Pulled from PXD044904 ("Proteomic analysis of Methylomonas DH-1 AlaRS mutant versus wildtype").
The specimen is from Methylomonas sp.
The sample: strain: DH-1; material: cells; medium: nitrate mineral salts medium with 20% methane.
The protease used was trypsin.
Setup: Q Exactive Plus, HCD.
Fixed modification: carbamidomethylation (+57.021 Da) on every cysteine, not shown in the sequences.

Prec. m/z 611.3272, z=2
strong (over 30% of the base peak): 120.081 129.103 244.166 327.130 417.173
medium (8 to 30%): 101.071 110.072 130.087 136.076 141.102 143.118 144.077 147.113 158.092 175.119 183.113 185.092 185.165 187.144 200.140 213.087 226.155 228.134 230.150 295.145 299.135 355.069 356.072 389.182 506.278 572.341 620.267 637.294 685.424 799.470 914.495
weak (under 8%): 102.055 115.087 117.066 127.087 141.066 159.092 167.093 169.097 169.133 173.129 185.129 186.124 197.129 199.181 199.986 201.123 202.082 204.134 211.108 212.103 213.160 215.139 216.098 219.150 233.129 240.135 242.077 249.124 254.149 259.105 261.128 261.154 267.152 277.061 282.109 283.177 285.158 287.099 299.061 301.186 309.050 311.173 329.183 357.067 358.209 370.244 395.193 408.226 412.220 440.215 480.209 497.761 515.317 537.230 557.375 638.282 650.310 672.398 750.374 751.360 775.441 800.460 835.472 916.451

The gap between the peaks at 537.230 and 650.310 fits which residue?
The gap equals 113.080 and corresponds to leucine or isoleucine (L/I), which has a residue mass of 113.084.

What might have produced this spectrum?
[-17.0265]-QVPDNLGGTIPK, probability 99%

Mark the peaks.
101.071 Imm-Q | 129.103 y1-H2O | 130.087 y1-NH3 | 147.113 y1 | 183.113 a2 | 211.108 b2 | 216.098 internal-GGT | 226.155 y2-H2O | 228.134 internal-LGG | 244.166 y2 | 285.158 internal-NLG | 327.130 internal-PDN | 329.183 internal-LGGT | 440.215 internal-PDNL | 497.761 y10-NH3(2+) | 506.278 y10(2+) | 515.317 y5 | 537.230 b5 | 572.341 y6 | 650.310 b6 | 685.424 y7 | 799.470 y8 | 914.495 y9

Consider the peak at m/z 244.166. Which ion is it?
The ion y2 accounts for m/z 244.166: the last 2 residues (PK), charge 1+.

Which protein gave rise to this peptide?
Cytochrome b (A1356_01205, A0A291IE48, Methylomonas koyamae), residues 430 to 441; the same sequence is also encoded elsewhere (other genes: 1).

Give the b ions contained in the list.
b2, b5 and b6.